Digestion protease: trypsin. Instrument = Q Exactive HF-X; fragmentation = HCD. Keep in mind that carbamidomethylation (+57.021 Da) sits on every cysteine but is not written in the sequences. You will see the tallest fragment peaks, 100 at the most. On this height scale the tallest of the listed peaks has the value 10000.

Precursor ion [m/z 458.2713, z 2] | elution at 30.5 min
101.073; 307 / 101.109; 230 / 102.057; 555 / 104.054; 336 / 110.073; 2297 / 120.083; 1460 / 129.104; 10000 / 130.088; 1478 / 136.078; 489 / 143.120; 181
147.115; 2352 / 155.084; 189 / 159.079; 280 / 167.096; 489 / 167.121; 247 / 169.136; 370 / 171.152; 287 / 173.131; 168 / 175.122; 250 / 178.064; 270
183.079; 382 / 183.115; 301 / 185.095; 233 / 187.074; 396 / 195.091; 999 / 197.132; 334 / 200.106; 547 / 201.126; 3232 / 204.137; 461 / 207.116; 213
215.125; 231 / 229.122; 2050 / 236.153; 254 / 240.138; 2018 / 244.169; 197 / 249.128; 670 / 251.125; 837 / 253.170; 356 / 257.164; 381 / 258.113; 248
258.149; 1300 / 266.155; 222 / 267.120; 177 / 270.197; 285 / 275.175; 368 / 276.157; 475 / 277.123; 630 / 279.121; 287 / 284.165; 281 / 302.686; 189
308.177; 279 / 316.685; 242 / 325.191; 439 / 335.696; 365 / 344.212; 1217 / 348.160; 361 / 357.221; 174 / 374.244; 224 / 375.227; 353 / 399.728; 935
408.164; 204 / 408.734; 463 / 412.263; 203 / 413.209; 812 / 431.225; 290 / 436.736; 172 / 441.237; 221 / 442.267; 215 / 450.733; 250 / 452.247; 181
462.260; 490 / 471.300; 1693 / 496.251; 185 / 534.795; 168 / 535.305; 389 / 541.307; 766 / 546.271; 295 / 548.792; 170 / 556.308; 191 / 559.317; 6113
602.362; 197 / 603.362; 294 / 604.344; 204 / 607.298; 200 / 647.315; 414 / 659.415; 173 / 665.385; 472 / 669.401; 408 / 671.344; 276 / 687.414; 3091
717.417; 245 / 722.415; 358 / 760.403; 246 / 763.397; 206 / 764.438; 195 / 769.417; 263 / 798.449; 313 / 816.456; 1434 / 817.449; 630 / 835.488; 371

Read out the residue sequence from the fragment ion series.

Precursor m/z = 458.2713, charge = 2+, neutral mass = 914.528 Da.

y fragments, read from the C-terminus, starting with one water and one proton (19.018):
y1 147.115: +128.097 = K
y2 276.157: +129.042 = E
y3 375.227: +99.070 = V
y4 462.260: +87.033 = S
y5 559.317: +97.057 = P
y6 687.414: +128.097 = K
y7 816.456: +129.042 = E
Delta mass, final y ion to intact peptide (MH+): 99.08 = V

b series, N-terminal end first, starting from the mass of a proton (1.007):
b2 229.122: +228.115 = a mass that would fit D + L/I, or E + V
b3 357.221: +128.099 = K
b5 541.307: +184.086 = a mass that would fit P + S
b7 769.417: +228.110 = a mass that would fit D + L/I, or E + V, or M + P
Subtract the last b ion from the whole peptide (MH+, less water): 128.11 = K

Result: VEKPSVEK, 914.507 Da (calculated).

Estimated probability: 0.90
Peak assignments:
- 147.115: y1
- 276.157: y2
- 375.227: y3
- 462.260: y4
- 559.317: y5
- 687.414: y6
- 344.212: y6 2+
- 816.456: y7
- 408.734: y7 2+
- 229.122: b2
- 357.221: b3
- 541.307: b5
- 769.417: b7
- 129.104: y1-H2O
- 130.088: y1-NH3
- 258.149: y2-H2O
- 669.401: y6-H2O
- 335.696: y6-NH3 2+
- 798.449: y7-H2O
- 399.728: y7-H2O 2+
- 201.126: a2
- 266.155: PSV-H2O internal
- 284.165: PSV internal
- 412.263: KPSV internal
- 413.209: PSVE internal
- 101.109: imm(K)
- 102.057: imm(E)